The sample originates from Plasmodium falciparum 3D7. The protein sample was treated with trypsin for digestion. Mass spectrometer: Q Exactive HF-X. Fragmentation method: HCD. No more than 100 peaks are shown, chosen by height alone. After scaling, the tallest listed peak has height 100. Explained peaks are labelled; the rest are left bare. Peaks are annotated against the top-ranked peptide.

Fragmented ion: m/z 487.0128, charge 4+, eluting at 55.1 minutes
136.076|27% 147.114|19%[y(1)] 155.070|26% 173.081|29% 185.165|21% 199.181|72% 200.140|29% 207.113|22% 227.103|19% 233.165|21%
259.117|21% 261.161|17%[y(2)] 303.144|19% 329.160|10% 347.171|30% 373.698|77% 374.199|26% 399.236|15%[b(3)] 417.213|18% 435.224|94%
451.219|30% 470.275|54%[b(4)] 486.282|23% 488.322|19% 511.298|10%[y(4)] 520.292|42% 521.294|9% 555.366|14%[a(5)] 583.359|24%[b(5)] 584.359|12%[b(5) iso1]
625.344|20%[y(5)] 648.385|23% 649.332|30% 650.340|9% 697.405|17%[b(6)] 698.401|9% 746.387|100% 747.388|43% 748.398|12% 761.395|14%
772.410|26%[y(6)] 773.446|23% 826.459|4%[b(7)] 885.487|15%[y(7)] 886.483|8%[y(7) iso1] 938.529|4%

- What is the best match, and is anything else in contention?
  IREALNESFLFNHLNK
Match probability: 0.99
Next best: nothing close

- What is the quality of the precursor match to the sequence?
  By calculation the m/z is 487.0127, which means an error of +0.2 ppm.